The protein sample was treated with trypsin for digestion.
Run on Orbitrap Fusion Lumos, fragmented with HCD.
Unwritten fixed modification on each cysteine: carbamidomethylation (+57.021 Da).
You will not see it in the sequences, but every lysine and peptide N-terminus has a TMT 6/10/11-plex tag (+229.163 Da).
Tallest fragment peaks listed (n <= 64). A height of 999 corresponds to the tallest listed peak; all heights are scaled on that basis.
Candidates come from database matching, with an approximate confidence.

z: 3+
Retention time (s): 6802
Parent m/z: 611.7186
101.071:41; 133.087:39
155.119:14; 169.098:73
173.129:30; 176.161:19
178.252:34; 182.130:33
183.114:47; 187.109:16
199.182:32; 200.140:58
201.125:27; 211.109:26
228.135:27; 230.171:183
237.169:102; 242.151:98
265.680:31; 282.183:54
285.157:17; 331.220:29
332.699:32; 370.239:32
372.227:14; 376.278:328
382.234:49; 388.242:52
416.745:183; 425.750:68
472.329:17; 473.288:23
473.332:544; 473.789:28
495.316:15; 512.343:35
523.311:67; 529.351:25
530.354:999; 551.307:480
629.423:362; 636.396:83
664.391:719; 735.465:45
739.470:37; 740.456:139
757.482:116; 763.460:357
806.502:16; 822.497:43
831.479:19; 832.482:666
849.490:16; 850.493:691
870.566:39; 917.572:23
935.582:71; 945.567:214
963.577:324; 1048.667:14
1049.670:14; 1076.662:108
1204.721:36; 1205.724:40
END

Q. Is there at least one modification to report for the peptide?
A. No reportable modification.

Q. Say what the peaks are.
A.
m/z 101.071: immonium Q
m/z 169.098: internal VS-H2O
m/z 173.129: internal SL-CO
m/z 183.114: internal SL-H2O
m/z 187.109: internal VS
m/z 200.140: internal QV-CO
m/z 201.125: internal SL
m/z 228.135: internal QV
m/z 230.171: cleaved tag
m/z 237.169: y(2)++
m/z 242.151: internal IQ
m/z 265.680: y(3)++
m/z 285.157: internal QVG
m/z 331.220: b(1)+
m/z 376.278: y(1)+
m/z 388.242: b(2)+
m/z 473.332: y(2)+
m/z 512.343: y(3)-H2O+
m/z 523.311: a(3)+
m/z 530.354: y(3)+
m/z 551.307: b(3)+
m/z 629.423: y(4)+
m/z 636.396: a(4)+
m/z 664.391: b(4)+
m/z 735.465: a(5)+
m/z 740.456: y(5)-NH3+
m/z 757.482: y(5)+
m/z 763.460: b(5)+
m/z 822.497: a(6)+
m/z 832.482: b(6)-H2O+
m/z 850.493: b(6)+
m/z 870.566: y(6)+
m/z 935.582: a(7)+
m/z 945.567: b(7)-H2O+
m/z 963.577: b(7)+
m/z 1048.667: a(8)+
m/z 1049.670: a(8)+ 13C
m/z 1076.662: b(8)+
m/z 1204.721: b(9)+
m/z 1205.724: b(9)+ 13C

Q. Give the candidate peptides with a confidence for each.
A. TGYLVSLIQVGPK [confident, 99%]

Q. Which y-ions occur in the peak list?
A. y1, y2, y3, y4, y5 and y6.